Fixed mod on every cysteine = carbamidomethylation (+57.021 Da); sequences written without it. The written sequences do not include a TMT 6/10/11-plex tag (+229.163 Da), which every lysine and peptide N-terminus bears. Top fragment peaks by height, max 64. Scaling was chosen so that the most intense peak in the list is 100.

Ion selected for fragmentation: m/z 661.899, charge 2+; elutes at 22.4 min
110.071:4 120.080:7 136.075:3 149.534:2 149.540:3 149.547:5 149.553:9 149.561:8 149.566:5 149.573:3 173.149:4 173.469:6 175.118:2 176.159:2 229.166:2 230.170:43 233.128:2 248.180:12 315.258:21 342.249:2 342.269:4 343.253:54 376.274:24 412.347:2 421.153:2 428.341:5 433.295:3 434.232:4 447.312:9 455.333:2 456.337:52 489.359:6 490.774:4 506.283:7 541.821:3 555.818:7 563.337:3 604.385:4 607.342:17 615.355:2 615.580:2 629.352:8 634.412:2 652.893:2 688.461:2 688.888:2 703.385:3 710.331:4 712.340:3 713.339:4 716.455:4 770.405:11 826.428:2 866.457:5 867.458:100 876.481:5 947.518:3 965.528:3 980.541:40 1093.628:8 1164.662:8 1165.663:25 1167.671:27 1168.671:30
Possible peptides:
1) ILPYCAK (almost certain)
Mods: only the fixed ones | Elemental formula: C56[13C]8H105N11[15N]2O14S | Theoretical neutral mass: 1321.7834 Da | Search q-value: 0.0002 | Source protein: Clathrin heavy chain (CTHT_0072960, G0SHQ1) | Measured neutral mass: 1321.783 Da | Residues the ladder does not order: none
Identified fragments:
376.274,y1
447.312,y2
607.342,y3
770.405,y4
867.458,y5
434.232,y5^2
980.541,y6
490.774,y6^2
343.253,b1
456.337,b2
716.455,b4
876.481,b5
947.518,b6
315.258,a1
428.341,a2
688.461,a4
652.893,p-18^2
421.153,int PYC
136.075,immonium Y
230.170,intact tag

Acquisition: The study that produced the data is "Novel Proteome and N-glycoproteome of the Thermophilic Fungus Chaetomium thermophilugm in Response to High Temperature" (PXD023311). Origin (species): Thermochaetoides thermophila. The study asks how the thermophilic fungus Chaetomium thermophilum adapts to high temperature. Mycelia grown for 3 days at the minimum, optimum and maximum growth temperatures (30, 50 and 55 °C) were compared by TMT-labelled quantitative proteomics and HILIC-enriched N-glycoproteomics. Sample conditions: strain: CGMCC 3.17990; material: mycelium; medium: CCM medium; time: 3 days growth; temperature: 30, 50 and 55 °C mixed in one TMT set; fraction: 10. Digested with trypsin. Spectra were recorded on Q Exactive Plus using HCD fragmentation.